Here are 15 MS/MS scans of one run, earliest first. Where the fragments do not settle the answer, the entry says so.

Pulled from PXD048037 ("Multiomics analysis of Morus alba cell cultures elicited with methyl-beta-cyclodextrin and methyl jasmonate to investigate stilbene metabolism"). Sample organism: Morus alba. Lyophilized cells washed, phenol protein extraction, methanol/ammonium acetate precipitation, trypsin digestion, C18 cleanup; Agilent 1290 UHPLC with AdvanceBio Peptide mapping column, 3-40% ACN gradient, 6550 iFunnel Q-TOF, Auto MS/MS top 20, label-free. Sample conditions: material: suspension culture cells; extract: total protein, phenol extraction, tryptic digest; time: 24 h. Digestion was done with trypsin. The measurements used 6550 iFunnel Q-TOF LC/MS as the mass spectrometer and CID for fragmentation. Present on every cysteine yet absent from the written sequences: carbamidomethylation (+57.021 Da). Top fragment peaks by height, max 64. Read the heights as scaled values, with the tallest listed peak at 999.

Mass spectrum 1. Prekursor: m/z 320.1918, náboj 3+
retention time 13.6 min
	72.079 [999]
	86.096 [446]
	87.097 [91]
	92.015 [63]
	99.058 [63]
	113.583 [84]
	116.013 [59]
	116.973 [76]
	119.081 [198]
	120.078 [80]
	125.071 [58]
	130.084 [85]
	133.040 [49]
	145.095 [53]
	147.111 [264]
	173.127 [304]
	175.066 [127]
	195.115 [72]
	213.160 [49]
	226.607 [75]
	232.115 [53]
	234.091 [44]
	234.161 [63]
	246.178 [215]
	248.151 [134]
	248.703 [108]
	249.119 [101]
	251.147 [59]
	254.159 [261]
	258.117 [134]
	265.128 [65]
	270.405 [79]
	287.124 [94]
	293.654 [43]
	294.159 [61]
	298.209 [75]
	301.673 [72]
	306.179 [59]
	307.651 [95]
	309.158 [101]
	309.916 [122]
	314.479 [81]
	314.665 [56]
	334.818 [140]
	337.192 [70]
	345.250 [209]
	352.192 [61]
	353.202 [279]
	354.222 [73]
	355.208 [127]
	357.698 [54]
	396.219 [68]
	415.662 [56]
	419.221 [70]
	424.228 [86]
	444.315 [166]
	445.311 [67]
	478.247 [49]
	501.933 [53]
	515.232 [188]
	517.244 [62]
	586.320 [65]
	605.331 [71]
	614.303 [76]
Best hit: RPTCVVVK
Match confidence: 0.90
Runners-up: none
Calculated mass: 957.5430 Da
Neutral mass: 957.554 Da
Assignments:
immonium V: 72.079
y1-NH3: 130.084
immonium C(cam): 133.040
y1: 147.111
y3 2+: 173.127
y2: 246.178
b4-H2O 2+: 249.119
b2: 254.159
b4 2+: 258.117
y5-NH3 2+: 294.159
int(VVV): 298.209
b5 2+: 307.651
b3-H2O: 337.192
y3: 345.250
y6 2+: 353.202
b3: 355.208
y4: 444.315
b4: 515.232
b5: 614.303

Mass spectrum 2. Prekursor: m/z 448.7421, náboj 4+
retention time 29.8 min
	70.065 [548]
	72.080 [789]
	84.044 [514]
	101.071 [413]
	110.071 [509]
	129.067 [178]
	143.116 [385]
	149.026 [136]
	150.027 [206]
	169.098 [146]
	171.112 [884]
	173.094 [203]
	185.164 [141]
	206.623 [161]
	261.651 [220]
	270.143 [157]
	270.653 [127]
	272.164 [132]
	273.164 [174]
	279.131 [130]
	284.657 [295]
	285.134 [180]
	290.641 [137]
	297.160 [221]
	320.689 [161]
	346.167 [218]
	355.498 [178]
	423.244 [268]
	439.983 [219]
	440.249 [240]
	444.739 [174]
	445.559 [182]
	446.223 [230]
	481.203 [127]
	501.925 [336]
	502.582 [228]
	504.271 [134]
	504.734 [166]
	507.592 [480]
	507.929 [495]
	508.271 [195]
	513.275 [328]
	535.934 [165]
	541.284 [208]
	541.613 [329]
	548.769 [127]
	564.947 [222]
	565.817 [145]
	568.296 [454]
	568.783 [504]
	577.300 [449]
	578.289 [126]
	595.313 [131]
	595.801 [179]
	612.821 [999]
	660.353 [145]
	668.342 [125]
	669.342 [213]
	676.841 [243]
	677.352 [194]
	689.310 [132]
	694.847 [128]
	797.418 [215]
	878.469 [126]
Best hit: VATPAQAQEVHDELRK
Match confidence: 0.90
Runners-up: none
Calculated mass: 1790.9275 Da
Neutral mass: 1790.939 Da
Assignments:
immonium P: 70.065
immonium V: 72.080
immonium E-H2O: 84.044
immonium Q: 101.071
immonium H: 110.071
a2: 143.116
int(PA): 169.098
b2: 171.112
int(ATP): 270.143
b3: 272.164
b5: 440.249
int(EVHD): 481.203
y8-H2O 2+: 504.271
y13 3+: 507.592
y13 3+ isotope: 507.929
y8 2+: 513.275
y14 3+: 541.284
y14 3+ isotope: 541.613
y9-H2O 2+: 568.296
y9-NH3 2+: 568.783
y9 2+: 577.300
y10 2+: 612.821
y11-NH3 2+: 668.342
y11 2+: 676.841
y6: 797.418
y7-H2O: 878.469

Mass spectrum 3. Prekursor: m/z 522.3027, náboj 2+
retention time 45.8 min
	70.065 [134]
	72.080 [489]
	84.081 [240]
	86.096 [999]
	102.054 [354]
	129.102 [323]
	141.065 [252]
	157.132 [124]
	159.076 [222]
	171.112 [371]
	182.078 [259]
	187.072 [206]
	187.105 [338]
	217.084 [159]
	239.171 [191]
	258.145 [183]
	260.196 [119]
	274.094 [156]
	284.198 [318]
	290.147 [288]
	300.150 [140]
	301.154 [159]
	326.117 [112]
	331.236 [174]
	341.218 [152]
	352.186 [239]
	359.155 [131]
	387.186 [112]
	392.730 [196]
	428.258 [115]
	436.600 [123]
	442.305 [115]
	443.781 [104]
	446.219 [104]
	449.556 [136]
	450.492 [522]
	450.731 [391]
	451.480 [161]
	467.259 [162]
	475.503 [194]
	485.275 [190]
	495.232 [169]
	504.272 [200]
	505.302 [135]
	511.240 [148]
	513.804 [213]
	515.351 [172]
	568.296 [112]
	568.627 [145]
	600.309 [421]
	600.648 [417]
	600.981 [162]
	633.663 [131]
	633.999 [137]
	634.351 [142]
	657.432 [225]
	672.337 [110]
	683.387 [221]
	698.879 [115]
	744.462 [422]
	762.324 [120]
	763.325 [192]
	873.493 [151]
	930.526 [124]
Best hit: LGESAAIAAIK
Match confidence: 0.60
Runners-up: LGESAAIAALK [0.30]
The sequence fits with Ile and with Leu.
Neutral mass: 1042.591 Da
Assignments, assuming the first:
immonium K-NH3: 84.081
immonium L/I: 86.096
immonium E: 102.054
y1-H2O: 129.102
b2: 171.112
y2: 260.196
b3: 300.150
y3: 331.236
int(ESAA): 359.155
b4: 387.186
y9-H2O 2+: 428.258
precursor-NH3 2+: 513.804
y5: 515.351
y7: 657.432
y8: 744.462
y9: 873.493
y10: 930.526

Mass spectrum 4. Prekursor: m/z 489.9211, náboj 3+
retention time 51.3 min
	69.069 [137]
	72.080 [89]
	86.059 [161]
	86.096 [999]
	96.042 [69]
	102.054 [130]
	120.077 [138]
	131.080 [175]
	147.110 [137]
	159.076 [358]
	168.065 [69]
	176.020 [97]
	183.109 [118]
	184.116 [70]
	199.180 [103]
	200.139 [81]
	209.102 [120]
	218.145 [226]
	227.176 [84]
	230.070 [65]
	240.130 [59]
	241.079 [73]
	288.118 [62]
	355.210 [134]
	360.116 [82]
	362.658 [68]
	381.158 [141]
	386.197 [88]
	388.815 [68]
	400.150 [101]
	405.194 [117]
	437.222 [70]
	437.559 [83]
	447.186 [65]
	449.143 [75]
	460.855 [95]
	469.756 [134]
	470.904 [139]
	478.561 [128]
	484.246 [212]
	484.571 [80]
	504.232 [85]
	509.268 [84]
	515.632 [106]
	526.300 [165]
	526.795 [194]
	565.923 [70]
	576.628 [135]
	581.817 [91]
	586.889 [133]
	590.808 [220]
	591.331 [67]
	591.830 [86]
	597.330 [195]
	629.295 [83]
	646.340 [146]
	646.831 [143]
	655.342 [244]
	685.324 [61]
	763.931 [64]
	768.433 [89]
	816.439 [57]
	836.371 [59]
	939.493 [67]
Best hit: GTEELNNILEHAK
Match confidence: 0.99
Runners-up: none
Calculated mass: 1466.7365 Da
Neutral mass: 1466.741 Da
Assignments:
immonium L/I: 86.096
immonium E: 102.054
a2: 131.080
y1: 147.110
b2: 159.076
int(IL-CO): 199.180
y2-H2O: 200.139
int(HA): 209.102
int(IL): 227.176
b3: 288.118
y3: 355.210
y8 2+: 469.756
y4: 484.246
y9 2+: 526.300
y10-H2O 2+: 581.817
y10 2+: 590.808
y5: 597.330
y11-H2O 2+: 646.340
y11-NH3 2+: 646.831
y11 2+: 655.342

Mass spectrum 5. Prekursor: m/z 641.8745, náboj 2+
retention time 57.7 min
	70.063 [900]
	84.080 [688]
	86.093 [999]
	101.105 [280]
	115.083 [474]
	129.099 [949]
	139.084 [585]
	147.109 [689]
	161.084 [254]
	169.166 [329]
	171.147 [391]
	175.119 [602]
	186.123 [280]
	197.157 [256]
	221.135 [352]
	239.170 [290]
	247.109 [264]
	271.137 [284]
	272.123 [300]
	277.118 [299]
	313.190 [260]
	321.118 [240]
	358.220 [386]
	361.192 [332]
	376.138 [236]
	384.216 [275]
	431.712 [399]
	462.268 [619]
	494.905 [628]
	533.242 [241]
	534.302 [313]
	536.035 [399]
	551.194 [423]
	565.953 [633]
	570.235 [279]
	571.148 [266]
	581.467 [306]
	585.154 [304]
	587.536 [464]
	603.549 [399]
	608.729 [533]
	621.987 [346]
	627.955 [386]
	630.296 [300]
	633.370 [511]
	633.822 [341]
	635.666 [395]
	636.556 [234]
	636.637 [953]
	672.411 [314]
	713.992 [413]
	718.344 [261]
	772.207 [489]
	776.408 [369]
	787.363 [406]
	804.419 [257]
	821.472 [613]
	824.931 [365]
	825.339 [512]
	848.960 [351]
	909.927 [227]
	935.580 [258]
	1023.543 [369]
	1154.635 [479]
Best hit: KGYIPLSTYLK
Match confidence: 0.99
Runners-up: none
Calculated mass: 1281.7333 Da
Neutral mass: 1281.734 Da
Assignments:
immonium P: 70.063
immonium K-NH3: 84.080
a1: 101.105
y1: 147.109
b2: 186.123
b4: 462.268
b6: 672.411
y7: 821.472
b9: 1023.543
y10: 1154.635

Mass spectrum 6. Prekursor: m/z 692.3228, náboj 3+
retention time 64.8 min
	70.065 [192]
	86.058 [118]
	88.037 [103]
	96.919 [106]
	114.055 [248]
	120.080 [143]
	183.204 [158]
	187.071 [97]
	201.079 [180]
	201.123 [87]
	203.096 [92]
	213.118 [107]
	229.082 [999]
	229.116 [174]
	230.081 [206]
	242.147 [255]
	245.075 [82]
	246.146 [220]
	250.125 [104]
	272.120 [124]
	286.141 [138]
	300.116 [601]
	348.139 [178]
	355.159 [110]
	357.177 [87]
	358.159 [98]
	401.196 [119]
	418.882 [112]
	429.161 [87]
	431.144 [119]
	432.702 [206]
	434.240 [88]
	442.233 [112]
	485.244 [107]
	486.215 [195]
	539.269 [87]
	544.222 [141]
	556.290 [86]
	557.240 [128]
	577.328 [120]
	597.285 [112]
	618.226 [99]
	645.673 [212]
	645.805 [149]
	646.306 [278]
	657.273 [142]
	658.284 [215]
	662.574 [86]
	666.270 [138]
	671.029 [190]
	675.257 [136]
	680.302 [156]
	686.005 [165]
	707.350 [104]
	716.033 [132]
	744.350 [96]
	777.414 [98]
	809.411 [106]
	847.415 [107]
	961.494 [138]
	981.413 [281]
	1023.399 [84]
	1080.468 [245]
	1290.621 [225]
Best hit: (ac)-ADAEDIQPLVCDNGTGMVK
Match confidence: 0.99
Runners-up: none
Calculated mass: 2073.9347 Da
Neutral mass: 2073.947 Da
Assignments:
immonium P: 70.065
b1: 114.055
b2: 229.082
a3: 272.120
b3: 300.116
int(DIQ): 357.177
int(EDI): 358.159
b4: 429.161
int(DAED): 431.144
y4: 434.240
int(EDIQ): 486.215
y11 2+: 597.285
y12 2+: 645.805
b6: 657.273
y9: 981.413
y10: 1080.468
y12: 1290.621

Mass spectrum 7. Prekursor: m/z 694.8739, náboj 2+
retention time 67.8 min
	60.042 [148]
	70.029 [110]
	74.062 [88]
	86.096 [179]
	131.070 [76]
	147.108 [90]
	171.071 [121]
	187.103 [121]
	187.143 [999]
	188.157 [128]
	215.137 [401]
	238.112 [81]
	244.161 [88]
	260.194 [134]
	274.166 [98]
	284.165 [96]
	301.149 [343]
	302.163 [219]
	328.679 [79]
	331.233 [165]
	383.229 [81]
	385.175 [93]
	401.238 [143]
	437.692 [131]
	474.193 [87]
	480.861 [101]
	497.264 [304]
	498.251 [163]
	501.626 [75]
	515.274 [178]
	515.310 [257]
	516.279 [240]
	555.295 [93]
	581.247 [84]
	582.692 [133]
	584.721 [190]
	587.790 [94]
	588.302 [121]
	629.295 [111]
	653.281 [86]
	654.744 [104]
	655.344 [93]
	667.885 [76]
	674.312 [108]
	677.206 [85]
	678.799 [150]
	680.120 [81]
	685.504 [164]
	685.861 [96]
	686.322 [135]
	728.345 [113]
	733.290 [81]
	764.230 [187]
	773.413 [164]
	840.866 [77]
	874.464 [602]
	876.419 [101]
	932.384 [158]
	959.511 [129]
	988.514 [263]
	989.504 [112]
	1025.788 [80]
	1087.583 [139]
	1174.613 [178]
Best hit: TLSVNPFDPSALK
Match confidence: 0.99
Runners-up: none
Calculated mass: 1387.7347 Da
Neutral mass: 1387.733 Da
Assignments:
immonium L/I: 86.096
a2: 187.143
b2: 215.137
y2: 260.194
b3-H2O: 284.165
int(SVN): 301.149
y3: 331.233
b4-H2O: 383.229
b4: 401.238
int(NPFD): 474.193
b5-H2O: 497.264
b5-NH3: 498.251
b5: 515.274
y5: 515.310
precursor-H2O 2+: 685.861
y8: 874.464
y9: 988.514
y10: 1087.583
y11: 1174.613

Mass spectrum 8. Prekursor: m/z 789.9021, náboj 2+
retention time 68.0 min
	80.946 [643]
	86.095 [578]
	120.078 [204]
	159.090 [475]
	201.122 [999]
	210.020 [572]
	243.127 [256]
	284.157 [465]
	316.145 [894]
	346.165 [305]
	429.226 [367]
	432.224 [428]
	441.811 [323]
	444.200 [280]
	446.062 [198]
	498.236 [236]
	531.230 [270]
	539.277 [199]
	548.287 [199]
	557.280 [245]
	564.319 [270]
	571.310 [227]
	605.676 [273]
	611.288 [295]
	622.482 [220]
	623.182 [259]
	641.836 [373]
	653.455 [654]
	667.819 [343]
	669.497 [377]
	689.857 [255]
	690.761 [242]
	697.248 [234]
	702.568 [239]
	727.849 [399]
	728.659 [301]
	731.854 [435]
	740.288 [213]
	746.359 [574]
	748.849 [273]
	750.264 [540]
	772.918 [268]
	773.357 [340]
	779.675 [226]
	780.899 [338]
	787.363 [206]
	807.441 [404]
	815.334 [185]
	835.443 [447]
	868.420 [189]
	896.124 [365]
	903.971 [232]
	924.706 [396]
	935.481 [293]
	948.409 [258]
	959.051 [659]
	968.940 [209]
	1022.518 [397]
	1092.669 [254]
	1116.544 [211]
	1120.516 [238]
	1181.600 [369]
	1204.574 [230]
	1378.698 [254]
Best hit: ISDLQSELEAFQAK
Match confidence: 0.90
Runners-up: none
Calculated mass: 1577.7937 Da
Neutral mass: 1577.790 Da
Assignments:
immonium L/I: 86.095
immonium F: 120.078
b2: 201.122
b3: 316.145
b5-H2O: 539.277
y5: 564.319
y12 2+: 689.857
b7: 773.357
precursor-H2O 2+: 780.899
y8: 935.481
y9: 1022.518
y12: 1378.698

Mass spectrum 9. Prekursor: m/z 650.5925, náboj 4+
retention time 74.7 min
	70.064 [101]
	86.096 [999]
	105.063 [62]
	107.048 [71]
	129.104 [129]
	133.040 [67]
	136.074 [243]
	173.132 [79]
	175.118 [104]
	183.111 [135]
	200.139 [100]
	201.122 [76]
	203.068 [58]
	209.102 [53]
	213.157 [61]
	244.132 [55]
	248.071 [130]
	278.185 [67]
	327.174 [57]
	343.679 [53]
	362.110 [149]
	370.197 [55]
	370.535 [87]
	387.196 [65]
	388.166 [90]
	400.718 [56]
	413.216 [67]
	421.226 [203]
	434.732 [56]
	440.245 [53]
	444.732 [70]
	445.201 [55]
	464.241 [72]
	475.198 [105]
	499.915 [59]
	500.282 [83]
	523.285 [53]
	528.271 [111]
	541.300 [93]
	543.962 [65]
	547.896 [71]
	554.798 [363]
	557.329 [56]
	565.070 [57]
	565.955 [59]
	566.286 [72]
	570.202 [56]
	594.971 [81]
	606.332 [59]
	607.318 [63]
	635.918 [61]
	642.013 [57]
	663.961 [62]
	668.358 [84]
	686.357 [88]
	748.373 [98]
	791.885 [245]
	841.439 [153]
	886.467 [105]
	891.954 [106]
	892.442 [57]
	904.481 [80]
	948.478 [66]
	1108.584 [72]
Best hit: ESKPVYISISCNLPGIPHPTFSR
Match confidence: 0.99
Runners-up: none
Calculated mass: 2598.3264 Da
Neutral mass: 2598.341 Da
Assignments:
immonium P: 70.064
immonium L/I: 86.096
immonium Y: 136.074
y1: 175.118
int(IS-H2O): 183.111
int(IS): 201.122
int(SC): 248.071
b6-H2O 2+: 343.679
int(SCN): 362.110
y10 3+: 370.197
int(CNL): 388.166
b7-NH3 2+: 400.718
y7 2+: 421.226
int(ISCN): 475.198
b9-H2O 2+: 500.282
b5-H2O: 523.285
y14 3+: 528.271
b5: 541.300
y10 2+: 554.798
y15 3+: 565.955
y15 3+ isotope: 566.286
y16 3+: 594.971
y5: 607.318
y12 2+: 668.358
b6-H2O: 686.357
y13 2+: 748.373
y14 2+: 791.885
y7: 841.439
b8-H2O: 886.467
y16 2+: 891.954
b8: 904.481
y17 2+: 948.478
y10: 1108.584

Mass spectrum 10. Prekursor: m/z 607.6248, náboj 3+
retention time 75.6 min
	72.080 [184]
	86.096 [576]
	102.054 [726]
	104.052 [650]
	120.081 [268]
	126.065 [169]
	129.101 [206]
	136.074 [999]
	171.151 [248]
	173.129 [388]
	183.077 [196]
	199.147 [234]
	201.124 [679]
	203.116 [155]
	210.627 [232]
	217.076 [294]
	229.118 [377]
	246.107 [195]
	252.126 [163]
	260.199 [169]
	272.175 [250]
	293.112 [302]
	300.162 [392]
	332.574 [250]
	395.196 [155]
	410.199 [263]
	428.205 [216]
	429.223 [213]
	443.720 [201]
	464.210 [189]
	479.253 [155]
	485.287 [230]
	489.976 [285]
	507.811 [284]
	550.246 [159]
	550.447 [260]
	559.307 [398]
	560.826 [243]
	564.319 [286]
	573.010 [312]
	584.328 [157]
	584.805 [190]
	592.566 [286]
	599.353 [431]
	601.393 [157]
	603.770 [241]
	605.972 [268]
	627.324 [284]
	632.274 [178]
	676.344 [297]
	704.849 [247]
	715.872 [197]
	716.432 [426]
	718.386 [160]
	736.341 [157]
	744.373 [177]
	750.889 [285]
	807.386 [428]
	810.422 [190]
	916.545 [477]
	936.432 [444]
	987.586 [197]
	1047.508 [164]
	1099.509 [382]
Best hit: STGISLYYEMTDEALK
Match confidence: 0.90
Runners-up: none
Calculated mass: 1819.8550 Da
Neutral mass: 1819.853 Da
Assignments:
immonium L/I: 86.096
immonium E: 102.054
immonium M: 104.052
y1-H2O: 129.101
immonium Y: 136.074
b3: 246.107
y2: 260.199
y7-H2O 2+: 395.196
b5-H2O: 428.205
y9 2+: 550.246
b6: 559.307
y6: 676.344
y7: 807.386
y8: 936.432
y9: 1099.509

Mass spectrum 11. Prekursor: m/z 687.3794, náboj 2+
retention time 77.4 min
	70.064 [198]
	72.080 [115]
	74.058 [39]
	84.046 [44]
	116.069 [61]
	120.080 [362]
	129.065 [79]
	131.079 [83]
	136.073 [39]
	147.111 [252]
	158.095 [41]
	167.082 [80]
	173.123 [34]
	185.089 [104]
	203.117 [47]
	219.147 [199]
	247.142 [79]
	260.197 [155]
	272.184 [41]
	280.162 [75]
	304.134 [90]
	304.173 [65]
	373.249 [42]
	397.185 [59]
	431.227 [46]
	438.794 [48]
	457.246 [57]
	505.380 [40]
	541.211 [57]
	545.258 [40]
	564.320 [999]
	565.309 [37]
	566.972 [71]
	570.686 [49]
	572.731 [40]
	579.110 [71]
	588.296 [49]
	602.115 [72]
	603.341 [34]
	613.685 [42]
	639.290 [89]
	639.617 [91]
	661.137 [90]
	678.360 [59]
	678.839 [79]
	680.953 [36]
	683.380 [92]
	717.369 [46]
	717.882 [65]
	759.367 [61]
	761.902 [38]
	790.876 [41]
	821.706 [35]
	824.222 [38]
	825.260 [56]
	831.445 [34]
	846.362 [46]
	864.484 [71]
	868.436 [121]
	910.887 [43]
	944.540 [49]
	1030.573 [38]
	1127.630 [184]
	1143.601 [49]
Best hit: FVPSLLNEVDLK
Match confidence: 0.90
Runners-up: none
Calculated mass: 1372.7602 Da
Neutral mass: 1372.744 Da
Assignments:
immonium P: 70.064
immonium V: 72.080
immonium F: 120.080
y1: 147.111
a2: 219.147
b2: 247.142
y2: 260.197
b4: 431.227
y10 2+: 564.320
y5: 603.341
y6: 717.369
y9: 1030.573
y10: 1127.630

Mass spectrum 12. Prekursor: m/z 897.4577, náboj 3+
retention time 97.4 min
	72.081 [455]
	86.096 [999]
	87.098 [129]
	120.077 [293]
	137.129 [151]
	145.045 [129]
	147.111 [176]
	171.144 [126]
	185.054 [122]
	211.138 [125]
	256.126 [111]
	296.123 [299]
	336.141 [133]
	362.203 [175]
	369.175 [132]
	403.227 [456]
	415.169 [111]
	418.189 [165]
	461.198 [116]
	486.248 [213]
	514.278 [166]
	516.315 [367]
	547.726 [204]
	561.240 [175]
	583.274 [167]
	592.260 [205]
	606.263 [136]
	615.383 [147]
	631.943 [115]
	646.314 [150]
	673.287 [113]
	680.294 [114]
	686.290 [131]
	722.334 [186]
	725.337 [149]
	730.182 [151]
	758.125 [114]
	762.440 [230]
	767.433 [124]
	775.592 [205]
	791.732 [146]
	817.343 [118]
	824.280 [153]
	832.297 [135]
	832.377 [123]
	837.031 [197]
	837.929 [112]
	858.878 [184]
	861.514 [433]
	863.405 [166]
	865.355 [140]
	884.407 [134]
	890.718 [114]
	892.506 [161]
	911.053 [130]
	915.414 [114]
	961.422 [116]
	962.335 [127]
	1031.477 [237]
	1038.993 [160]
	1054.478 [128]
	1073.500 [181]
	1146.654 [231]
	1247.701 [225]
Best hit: ITFPGEADEAPDTVTGDIVFVLQQK
Match confidence: 0.90
Runners-up: none
Calculated mass: 2689.3487 Da
Neutral mass: 2689.351 Da
Assignments:
immonium V: 72.081
immonium L/I: 86.096
immonium L/I isotope: 87.098
y1: 147.111
b3: 362.203
y3: 403.227
y4: 516.315
y5: 615.383
y6: 762.440
y7: 861.514
b10: 1031.477
y10: 1146.654
y11: 1247.701

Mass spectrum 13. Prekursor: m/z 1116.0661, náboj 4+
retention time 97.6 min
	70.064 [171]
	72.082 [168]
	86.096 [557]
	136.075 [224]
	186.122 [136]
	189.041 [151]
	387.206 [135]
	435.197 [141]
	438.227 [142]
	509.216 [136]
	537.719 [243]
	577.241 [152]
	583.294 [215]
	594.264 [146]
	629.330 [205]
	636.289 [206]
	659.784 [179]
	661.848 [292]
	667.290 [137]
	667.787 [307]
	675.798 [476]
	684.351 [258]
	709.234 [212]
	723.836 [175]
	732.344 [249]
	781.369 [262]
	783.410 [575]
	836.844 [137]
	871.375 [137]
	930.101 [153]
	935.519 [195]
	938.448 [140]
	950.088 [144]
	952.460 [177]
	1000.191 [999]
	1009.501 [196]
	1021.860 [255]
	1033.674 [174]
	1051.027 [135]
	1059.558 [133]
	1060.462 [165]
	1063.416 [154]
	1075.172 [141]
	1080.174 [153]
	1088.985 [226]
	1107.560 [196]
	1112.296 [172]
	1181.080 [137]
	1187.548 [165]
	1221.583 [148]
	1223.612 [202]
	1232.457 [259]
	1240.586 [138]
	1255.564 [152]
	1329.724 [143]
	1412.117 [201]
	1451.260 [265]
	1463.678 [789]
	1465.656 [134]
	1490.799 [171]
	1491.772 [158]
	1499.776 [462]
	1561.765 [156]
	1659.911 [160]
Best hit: LREETNSNDQYLPPFVIVDENGKPVGPIVDGDAVVTFNFR
Match confidence: 0.90
Runners-up: none
Calculated mass: 4460.2288 Da
Neutral mass: 4460.235 Da
Assignments:
immonium P: 70.064
immonium V: 72.082
immonium L/I: 86.096
immonium Y: 136.075
int(GK): 186.122
y4: 583.294
b10 2+: 594.264
b5: 629.330
b11-NH3 2+: 667.290
b11 2+: 675.798
y5: 684.351
b12-NH3 2+: 723.836
b12 2+: 732.344
y6: 783.410
y8-H2O: 935.519
b16 2+: 952.460
y28 3+: 1000.191
y10-H2O: 1107.560
b10: 1187.548
y11: 1240.586
y27 2+: 1451.260
b12: 1463.678
y28-H2O 2+: 1490.799
y28 2+: 1499.776
b28 2+: 1561.765

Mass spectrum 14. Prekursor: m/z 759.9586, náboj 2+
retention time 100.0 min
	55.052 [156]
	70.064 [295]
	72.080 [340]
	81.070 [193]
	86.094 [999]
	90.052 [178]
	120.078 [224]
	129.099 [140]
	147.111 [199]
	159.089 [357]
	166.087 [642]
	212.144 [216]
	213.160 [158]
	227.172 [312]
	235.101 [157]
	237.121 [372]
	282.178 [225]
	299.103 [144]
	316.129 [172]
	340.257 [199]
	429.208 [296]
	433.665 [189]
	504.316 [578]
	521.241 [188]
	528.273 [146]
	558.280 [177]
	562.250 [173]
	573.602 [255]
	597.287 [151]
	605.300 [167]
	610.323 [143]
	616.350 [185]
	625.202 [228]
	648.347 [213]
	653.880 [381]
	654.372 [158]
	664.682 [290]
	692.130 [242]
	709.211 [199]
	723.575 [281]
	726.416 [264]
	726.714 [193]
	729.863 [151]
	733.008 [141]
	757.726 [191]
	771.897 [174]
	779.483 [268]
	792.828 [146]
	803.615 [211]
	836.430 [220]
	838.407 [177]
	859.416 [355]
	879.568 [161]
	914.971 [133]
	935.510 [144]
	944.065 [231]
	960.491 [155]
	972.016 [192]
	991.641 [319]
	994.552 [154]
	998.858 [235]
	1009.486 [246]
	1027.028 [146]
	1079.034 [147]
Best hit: LVWELVFKPLFK
Match confidence: 0.90
Runners-up: none
Calculated mass: 1517.9010 Da
Neutral mass: 1517.903 Da
Assignments:
immonium P: 70.064
immonium V: 72.080
immonium L/I: 86.094
immonium F: 120.078
y1: 147.111
immonium W: 159.089
b2: 213.160
y4: 504.316
b4: 528.273
y10 2+: 653.880
y6: 779.483
y8: 991.641

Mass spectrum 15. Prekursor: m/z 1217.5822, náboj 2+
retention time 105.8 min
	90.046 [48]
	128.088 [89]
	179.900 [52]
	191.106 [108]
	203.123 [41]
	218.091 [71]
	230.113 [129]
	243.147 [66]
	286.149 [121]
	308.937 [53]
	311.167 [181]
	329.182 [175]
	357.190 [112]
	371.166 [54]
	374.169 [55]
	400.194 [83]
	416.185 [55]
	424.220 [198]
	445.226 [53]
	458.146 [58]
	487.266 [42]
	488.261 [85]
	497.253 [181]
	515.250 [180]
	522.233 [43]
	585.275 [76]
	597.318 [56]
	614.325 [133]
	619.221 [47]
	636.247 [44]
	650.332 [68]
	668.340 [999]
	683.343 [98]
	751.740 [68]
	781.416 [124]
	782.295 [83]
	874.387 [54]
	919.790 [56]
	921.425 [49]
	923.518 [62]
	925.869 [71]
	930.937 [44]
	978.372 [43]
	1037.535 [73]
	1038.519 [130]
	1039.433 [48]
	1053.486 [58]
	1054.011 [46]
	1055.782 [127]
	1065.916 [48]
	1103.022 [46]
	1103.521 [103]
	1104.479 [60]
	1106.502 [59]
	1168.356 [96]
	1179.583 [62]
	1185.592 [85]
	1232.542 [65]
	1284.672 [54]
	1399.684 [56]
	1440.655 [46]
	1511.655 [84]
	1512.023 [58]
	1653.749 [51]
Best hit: AGTVWVNCFDVFDAAIPFGGYK
Match confidence: 0.99
Runners-up: none
Calculated mass: 2433.1464 Da
Neutral mass: 2433.150 Da
Assignments:
b3: 230.113
b4-H2O: 311.167
b4: 329.182
int(WVN): 400.194
y4: 424.220
b5-H2O: 497.253
int(PFGGY): 522.233
b6: 614.325
y6: 668.340
y7: 781.416
y10: 1038.519
y18 2+: 1053.486
y19 2+: 1103.022
y19 2+ isotope: 1103.521
y11: 1185.592
b11-NH3: 1232.542
y12: 1284.672
y13: 1399.684
b13: 1511.655
b15: 1653.749